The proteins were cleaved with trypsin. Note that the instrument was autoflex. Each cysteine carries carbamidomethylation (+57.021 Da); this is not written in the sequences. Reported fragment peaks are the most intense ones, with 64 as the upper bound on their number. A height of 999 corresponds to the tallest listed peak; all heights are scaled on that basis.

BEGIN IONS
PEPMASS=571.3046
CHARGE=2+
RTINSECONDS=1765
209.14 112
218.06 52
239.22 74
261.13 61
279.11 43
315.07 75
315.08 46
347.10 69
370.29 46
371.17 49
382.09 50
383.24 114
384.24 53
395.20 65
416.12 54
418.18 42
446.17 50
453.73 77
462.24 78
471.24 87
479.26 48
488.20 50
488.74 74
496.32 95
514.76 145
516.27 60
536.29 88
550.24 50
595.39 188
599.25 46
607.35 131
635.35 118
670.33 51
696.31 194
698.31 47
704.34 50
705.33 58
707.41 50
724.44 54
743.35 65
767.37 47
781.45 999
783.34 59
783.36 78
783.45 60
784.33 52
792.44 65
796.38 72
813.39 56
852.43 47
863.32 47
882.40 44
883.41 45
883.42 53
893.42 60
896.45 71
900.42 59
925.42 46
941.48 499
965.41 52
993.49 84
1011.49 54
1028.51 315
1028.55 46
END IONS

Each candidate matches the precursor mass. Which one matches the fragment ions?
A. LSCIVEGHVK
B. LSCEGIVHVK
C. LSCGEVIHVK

C
The b and y ions that match come to 6 for A, 7 for B and 10 for C.

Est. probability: 99%
Peak identities: 781.45 = y_7 | 941.48 = y_8 | 1028.51 = y_9 | 595.39 = y_5 | 514.76 = y_9^2 | 383.24 = y_3 | 496.32 = y_4 | 471.24 = y_8^2 | 462.24 = y_8-H2O^2 | 347.10 = internal-CGE | 724.44 = y_6 | 1011.49 = y_9-NH3 | 446.17 = internal-CGEV | 707.41 = y_6-NH3 | 479.26 = internal-EVIH | 418.18 = b_4